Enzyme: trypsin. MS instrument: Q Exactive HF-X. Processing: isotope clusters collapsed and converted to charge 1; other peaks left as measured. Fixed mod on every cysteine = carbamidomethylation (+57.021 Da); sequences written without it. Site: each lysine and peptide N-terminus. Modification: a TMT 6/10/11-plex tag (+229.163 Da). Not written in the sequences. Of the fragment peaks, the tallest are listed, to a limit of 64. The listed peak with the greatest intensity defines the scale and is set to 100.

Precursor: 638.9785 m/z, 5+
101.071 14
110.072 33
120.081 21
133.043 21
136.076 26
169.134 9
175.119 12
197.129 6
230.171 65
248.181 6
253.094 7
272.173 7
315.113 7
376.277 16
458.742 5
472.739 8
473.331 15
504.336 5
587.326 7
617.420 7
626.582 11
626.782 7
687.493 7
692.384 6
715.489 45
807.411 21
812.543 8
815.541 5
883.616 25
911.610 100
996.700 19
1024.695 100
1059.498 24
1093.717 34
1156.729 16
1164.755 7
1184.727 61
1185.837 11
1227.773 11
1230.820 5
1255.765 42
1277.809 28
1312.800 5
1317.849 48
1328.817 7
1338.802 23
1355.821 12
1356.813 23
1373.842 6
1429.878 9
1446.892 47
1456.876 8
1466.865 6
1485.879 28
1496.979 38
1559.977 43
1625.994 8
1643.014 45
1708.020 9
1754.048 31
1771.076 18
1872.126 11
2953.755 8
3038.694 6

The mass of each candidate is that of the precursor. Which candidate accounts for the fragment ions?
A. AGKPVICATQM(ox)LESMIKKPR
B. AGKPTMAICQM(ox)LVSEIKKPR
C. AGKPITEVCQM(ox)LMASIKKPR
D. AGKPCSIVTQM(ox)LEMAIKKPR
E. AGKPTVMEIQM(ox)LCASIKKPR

AGKPVICATQM(ox)LESMIKKPR, labeled A.

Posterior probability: 0.99
Matched peaks:
- 101.071: imm(Q)
- 133.043: imm(C(cam))
- 169.134: int(PV-CO)
- 175.119: y1
- 197.129: int(PV)
- 230.171: intact tag
- 272.173: y2
- 504.336: b6-NH3(2+)
- 687.493: a3
- 715.489: b3
- 812.543: b4
- 883.616: a5
- 911.610: b5
- 996.700: a6
- 1024.695: b6
- 1156.729: a7
- 1184.727: b7
- 1227.773: a8
- 1230.820: y6
- 1255.765: b8
- 1317.849: y7
- 1328.817: a9
- 1338.802: b9-H2O
- 1356.813: b9
- 1429.878: y8-NH3
- 1446.892: y8
- 1466.865: b10-H2O
- 1559.977: y9
- 1643.014: y10-CH4SO
- 1771.076: y11-CH4SO
- 1872.126: y12-CH4SO